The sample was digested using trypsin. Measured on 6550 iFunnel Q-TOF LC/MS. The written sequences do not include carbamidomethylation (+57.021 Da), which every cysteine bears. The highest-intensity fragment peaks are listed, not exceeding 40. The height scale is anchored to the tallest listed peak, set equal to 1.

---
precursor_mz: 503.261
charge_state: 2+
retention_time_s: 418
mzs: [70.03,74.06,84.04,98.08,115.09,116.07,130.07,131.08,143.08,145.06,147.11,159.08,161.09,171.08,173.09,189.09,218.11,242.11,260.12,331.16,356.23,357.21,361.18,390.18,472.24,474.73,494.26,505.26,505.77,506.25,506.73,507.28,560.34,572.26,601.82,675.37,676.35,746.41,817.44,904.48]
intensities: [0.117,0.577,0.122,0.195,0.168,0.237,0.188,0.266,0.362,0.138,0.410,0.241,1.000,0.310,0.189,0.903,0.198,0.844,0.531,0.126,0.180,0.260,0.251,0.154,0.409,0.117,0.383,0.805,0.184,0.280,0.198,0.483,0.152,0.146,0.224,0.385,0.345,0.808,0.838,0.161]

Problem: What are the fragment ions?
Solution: 560.34: y5; 675.37: y6 +D; 746.41: y7 +A; 817.44: y8 +A; 904.48: y9 +S; 189.09: b2 +TS; 260.12: b3 +A; 331.16: b4 +A; 356.23: y3-H2O; 357.21: y3-NH3; 171.08: b2-H2O; 242.11: b3-H2O; 74.06: a1; 161.09: a2; 494.26: precursor-H2O++; 115.09: internal AA-CO; 131.08: internal SA-CO; 143.08: internal AA; 159.08: internal SA; 84.04: Imm-Q-NH3

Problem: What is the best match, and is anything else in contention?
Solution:
#1 TSAADSVQVK	0.99

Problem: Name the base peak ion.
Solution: The m/z 161.09 peak is a2, meaning the first 2 residues (TS), charge 1+, minus CO.

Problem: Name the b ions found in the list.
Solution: b2, b3 and b4.

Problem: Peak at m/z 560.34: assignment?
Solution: It is y5 at m/z 560.34: the last 5 residues (SVQVK), charge 1+.

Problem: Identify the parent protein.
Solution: DNA-directed RNA polymerase subunit beta' (rpoC, A0A7L9GI06), residues 944 to 953.